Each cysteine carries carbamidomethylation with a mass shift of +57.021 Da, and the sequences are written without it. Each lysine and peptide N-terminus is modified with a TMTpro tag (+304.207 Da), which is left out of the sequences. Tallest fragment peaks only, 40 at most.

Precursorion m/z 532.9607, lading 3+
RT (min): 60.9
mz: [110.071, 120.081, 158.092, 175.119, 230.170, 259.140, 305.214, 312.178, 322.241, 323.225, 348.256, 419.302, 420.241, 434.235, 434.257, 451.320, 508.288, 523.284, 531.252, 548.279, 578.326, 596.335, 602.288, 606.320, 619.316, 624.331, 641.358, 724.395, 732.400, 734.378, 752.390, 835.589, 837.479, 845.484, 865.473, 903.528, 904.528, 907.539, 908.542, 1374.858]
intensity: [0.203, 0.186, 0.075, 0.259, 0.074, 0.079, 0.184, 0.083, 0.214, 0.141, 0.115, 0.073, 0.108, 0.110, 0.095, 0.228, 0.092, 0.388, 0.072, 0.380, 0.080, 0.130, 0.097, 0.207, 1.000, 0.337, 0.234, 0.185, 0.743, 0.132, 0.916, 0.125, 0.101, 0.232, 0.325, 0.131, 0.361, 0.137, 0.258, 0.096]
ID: W[Dioxidation]TQLLANSATR
Confidence in the match: 0.90
Runners-up: nothing close
Modifications: dioxidation on W1; Molecular formula: C63[13C]7H114N18[15N]2O22; Precursor mass error: +0.7 ppm; Cleavages seen: 8 of 10; Observed mass: 1595.860 Da
Ion assignments: 158.092 -> y1-NH3; 175.119 -> y1; 259.140 -> y2-NH3; 305.214 -> cleaved tag; 434.235 -> y4; 523.284 -> b1; 531.252 -> y5-NH3; 548.279 -> y5; 596.335 -> a2; 602.288 -> y6-NH3; 606.320 -> b2-H2O; 619.316 -> y6; 624.331 -> b2; 724.395 -> a3; 732.400 -> y7; 734.378 -> b3-H2O; 752.390 -> b3; 837.479 -> a4; 845.484 -> y8; 865.473 -> b4

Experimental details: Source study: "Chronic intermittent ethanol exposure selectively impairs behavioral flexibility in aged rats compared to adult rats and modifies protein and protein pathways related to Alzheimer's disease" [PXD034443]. Material from Rattus norvegicus was analysed. Proteolytic enzyme: trypsin. Instrument used: Q Exactive HF.